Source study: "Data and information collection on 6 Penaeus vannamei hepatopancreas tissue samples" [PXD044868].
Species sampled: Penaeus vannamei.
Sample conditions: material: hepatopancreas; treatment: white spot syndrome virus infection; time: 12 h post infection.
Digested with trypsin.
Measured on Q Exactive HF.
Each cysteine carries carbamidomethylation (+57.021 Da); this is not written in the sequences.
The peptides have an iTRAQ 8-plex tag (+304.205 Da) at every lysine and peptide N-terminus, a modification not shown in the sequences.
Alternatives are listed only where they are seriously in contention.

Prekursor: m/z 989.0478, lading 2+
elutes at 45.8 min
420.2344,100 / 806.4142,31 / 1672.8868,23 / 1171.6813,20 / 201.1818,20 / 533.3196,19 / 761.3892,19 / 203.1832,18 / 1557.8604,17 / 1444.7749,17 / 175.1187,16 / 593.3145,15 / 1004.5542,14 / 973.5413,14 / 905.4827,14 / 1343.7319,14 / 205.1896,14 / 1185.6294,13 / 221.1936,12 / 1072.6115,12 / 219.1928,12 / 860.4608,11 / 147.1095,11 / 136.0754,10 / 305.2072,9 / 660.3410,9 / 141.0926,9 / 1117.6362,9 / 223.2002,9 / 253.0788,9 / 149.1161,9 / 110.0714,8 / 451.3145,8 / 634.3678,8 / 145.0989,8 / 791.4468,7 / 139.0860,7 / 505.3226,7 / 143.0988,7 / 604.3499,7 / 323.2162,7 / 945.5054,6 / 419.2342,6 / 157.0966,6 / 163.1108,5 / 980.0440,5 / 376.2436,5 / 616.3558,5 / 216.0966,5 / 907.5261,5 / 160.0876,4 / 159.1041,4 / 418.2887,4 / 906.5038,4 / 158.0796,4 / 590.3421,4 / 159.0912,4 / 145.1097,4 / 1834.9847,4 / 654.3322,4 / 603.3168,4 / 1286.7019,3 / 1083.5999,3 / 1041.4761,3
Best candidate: DITGDVVLVTGGGSGIGR, 0.99
Chemical formula: C77[13C]7H145N24[15N]O29
Bonds covered: 12 of 17
From protein: Putative epidermal retinol dehydrogenase 2-like isoform X1 (C7M84_014524, A0A423ST77)
Residues: 159-176
Order taken from the database: G12-G17
Explained peaks: b_1+ at 420.23; b_5+ at 806.41; y_13+ at 1171.68; b_2+ at 533.32; y_9+ at 761.39; y_17+ at 1557.86; y_16+ at 1444.77; y_1+ at 175.12; b_7+ at 1004.55; y_11+ at 973.54; b_6+ at 905.48; y_15+ at 1343.73; y_12+ at 1072.61; y_10+ at 860.46; y_8+ at 660.34; b_8+ at 1117.64; b_3+ at 634.37; a_2+ at 505.32; p-H2O++ at 980.04; b_3-H2O+ at 616.36; internal TGG at 216.10; y_7+ at 603.32; y_14+ at 1286.70